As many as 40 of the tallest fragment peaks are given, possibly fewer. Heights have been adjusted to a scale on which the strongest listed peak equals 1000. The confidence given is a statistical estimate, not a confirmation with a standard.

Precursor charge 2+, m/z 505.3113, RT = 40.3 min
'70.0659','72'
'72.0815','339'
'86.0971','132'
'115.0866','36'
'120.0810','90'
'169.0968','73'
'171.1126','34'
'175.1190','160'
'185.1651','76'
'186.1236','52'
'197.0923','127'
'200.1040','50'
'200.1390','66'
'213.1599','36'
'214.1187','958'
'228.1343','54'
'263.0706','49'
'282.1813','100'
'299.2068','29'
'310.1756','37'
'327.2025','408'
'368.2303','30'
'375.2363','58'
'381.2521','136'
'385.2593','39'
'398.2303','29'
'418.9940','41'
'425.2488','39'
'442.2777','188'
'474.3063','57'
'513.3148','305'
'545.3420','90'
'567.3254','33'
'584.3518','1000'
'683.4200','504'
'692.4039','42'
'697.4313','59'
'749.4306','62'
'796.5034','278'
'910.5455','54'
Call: VNLVAAGPLR, near certain
Mods: none; From protein: Enoyl-[acyl-carrier-protein] reductase [NADH] (NADH-dependent enoyl-ACP reductase) (FRAAL4522, Q0RH69)
Fragment assignments: 584.3518 [y6]; 214.1187 [b2]; 683.4200 [y7]; 327.2025 [b3]; 72.0815 [imm(V)]; 513.3148 [y5]; 796.5034 [y8]; 442.2777 [y4]; 175.1190 [y1]; 86.0971 [imm(L/I)]; 197.0923 [b2-NH3]; 185.1651 [internal-LV-CO]; 70.0659 [imm(P)]; 200.1390 [internal-NL-CO]; 228.1343 [internal-NL]; 910.5455 [y9]; 186.1236 [a2]; 200.1040 [internal-AAG]; 425.2488 [y4-NH3]; 385.2593 [y3]; 310.1756 [b3-NH3]; 213.1599 [internal-LV]; 171.1126 [internal-VA]; 567.3254 [y6-NH3]; 368.2303 [y3-NH3]; 299.2068 [a3]
Another precursor seems to contribute: M[+15.9949]DGFAVLSR (2+, m/z 506.25): 263.0706 [b2]; 375.2363 [y3]; 474.3063 [y4]; 545.3420 [y5]; 749.4306 [y7]

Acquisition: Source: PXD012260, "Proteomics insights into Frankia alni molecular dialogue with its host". The sample analysed here came from Frankia alni ACN14a. The sample: strain: ACN14a. The sample was digested using trypsin. Instrument | Q Exactive.